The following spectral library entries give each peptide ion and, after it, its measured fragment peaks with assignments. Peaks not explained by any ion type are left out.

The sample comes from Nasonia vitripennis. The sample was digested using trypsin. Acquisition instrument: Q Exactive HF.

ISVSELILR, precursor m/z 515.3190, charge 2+
72.081 387 imm(V)
84.045 41 imm(E-H2O)
86.097 999 imm(L/I)
102.055 49 imm(E)
159.112 46 internal SV-CO
173.128 153 a2
175.119 94 y1
183.112 58 b2-H2O
187.106 43 internal SV
201.123 198 b2
282.180 35 b3-H2O
288.203 28 y2
401.288 28 y3
643.414 66 y5
730.445 257 y6
829.513 158 y7
916.545 169 y8
Chance of being right: 99%

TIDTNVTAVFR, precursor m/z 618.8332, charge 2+
86.097 264 imm(L/I)
87.056 28 imm(N)
120.081 135 imm(F)
175.118 88 y1
187.144 999 a2
201.122 23 internal VT
215.139 209 b2
217.082 40 internal DT
229.119 26 internal ID
322.186 34 y2
330.164 68 b3
421.253 31 y3
492.292 51 y4
593.340 239 y5
692.409 88 y6
806.453 109 y7
907.498 143 y8
1004.514 54 y9-H2O
1005.514 54 y9-H2O+i
1022.524 519 y9
Chance of being right: 99%

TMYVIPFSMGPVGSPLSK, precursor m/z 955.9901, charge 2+
136.075 145 imm(Y)
147.113 52 y1
157.096 39 internal VG
173.128 32 internal LS-CO
201.123 29 internal LS
205.100 95 a2
233.095 265 b2
234.144 37 y2
235.144 99 internal YV-CO
263.138 128 internal YV
295.109 33 internal MY
332.160 38 internal PFS
394.177 42 internal MYV
396.158 662 b3
444.283 114 y4
467.231 111 a4
477.211 45 b4-H2O
495.226 374 b4
580.315 29 a5
588.336 87 y6
590.300 42 b5-H2O
608.313 50 b5
652.343 64 y13^2
708.876 31 y14^2
784.455 95 y8
841.476 162 y9
972.516 75 y10
1059.541 102 y11
1206.616 42 y12
1285.666 76 y13-H2O
1303.671 999 y13
1416.751 116 y14
Chance of being right: 99%

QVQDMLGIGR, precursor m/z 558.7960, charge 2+
84.045 124 imm(Q-NH3)
86.097 999 imm(L/I)
88.040 70 imm(D)
101.071 273 a1
143.118 81 internal LG-CO
171.113 51 internal LG
175.118 149 y1
200.139 629 a2
210.124 158 b2-H2O
211.107 170 b2-NH3
228.134 276 b2
232.140 239 y2
244.093 76 internal QD
338.182 62 b3-H2O
339.164 125 b3-NH3
345.225 62 y3
402.245 476 y4
436.225 77 y8-H2O^2
454.192 373 b4-NH3
515.329 286 y5
549.789 518 parent-H2O^2
646.368 340 y6
761.397 354 y7
872.436 109 y8-NH3
889.454 485 y8
Chance of being right: 99%

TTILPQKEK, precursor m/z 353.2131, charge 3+
74.061 299 y1^2
84.045 193 imm(E-H2O)
84.081 212 imm(K-NH3)
86.097 999 imm(L/I)
129.102 334 y1-H2O
130.086 381 y1-NH3
147.113 214 y1
175.107 158 a2
203.103 88 b2
258.145 61 y2-H2O
276.156 71 y2
306.181 56 y5-H2O^2
315.183 264 y5^2
371.727 115 y6^2
404.250 78 y3
483.256 62 internal PQKE
629.361 524 y5
742.448 116 y6
Chance of being right: 99%